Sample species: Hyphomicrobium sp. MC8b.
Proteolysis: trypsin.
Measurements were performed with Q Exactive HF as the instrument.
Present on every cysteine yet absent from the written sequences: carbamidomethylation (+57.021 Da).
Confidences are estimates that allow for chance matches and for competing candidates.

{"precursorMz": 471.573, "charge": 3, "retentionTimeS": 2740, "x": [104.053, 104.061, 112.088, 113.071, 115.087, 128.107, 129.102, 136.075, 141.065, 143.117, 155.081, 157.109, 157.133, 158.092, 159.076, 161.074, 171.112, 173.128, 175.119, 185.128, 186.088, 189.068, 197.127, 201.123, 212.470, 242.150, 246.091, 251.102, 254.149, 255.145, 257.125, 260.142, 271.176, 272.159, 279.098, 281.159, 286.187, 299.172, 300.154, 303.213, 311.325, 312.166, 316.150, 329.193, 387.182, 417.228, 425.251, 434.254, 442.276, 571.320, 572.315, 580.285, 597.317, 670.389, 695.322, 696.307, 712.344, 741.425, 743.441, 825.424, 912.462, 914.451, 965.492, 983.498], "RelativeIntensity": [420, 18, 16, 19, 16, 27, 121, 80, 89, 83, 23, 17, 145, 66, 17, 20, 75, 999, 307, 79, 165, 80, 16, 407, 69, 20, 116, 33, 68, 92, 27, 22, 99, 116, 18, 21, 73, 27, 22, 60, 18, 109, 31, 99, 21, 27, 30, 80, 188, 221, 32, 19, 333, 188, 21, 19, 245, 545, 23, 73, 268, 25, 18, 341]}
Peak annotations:
175.119 y_1 +R
303.213 y_2 +K
434.254 y_3 +M
597.317 y_4 +Y
712.344 y_5 +D
825.424 y_6 +I
912.462 y_7 +S
983.498 y_8 +A
189.068 b_2 +MG
246.091 b_3 +G
157.109 y_1-H2O
158.092 y_1-NH3
286.187 y_2-NH3
417.228 y_3-NH3
580.285 y_4-NH3
695.322 y_5-NH3
965.492 y_8-H2O
161.074 a_2
186.088 int. GGA
242.150 int. GAI
254.149 int. IAS-H2O
272.159 int. IAS
299.172 int. GGAI
316.150 int. SID
104.053 imm. M
112.088 imm. R-NH3
136.075 imm. Y
Peptide call: MGGAIASIDYMKR
Probability: 99%
PTMs: none | Intensity explained: 43% | Backbone bonds with an ion: 10 of 12 | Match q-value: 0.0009 | Measured neutral mass: 1411.697 Da | Order taken from the database: M1-G2, A4-I5